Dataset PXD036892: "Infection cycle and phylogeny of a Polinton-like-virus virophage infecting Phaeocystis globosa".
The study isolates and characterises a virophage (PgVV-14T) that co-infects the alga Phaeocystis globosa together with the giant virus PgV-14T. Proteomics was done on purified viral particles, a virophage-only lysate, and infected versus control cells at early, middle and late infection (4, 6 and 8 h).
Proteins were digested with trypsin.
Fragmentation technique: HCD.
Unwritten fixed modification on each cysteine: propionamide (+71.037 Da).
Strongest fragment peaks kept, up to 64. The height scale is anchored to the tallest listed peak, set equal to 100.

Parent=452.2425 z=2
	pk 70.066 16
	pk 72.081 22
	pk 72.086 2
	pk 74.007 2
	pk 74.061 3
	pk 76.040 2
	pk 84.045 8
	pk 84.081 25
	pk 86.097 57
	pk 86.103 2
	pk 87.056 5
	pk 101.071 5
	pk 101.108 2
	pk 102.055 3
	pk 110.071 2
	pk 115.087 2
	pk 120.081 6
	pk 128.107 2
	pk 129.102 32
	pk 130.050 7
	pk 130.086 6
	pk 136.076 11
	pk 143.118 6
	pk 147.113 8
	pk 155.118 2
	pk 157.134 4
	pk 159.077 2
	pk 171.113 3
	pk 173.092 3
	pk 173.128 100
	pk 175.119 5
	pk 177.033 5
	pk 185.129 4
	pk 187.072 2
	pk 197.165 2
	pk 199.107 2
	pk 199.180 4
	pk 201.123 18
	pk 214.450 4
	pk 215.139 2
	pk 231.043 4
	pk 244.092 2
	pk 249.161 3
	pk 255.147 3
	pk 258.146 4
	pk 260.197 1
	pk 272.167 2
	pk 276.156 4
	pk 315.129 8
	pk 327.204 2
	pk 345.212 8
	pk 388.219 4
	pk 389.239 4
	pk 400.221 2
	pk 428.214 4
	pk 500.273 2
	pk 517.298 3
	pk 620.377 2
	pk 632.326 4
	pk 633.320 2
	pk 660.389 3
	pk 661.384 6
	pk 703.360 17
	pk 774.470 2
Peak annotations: y1+ +K at 147.113; y2+ +E at 276.156; y3+ +L at 389.239; y4+ +Q at 517.298; y5+ +D at 632.326; y6+ +A at 703.360; b2+ +SL at 201.123; y1-H2O+ at 129.102; y1-NH3+ at 130.086; y2-H2O+ at 258.146; y4-NH3+ at 500.273; a2+ at 173.128; internal LA-CO at 157.134; internal AD-CO at 159.077; internal LA at 185.129; internal AD at 187.072; internal DQ at 244.092; internal ADQ at 315.129; internal LADQ at 428.214; Imm-E-H2O at 84.045; Imm-K-NH3 at 84.081; Imm-L/I at 86.097; Imm-Q at 101.071; Imm-K at 101.108; Imm-E at 102.055
Top hit: SLADQLEK
Match probability: 0.99
Molecular formula: C38H66N10O15 | Theoretical neutral mass: 902.4709 Da | Mass error: -0.5 ppm | Bond coverage: 6 of 7 | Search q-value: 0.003 | Measured neutral mass: 902.470 Da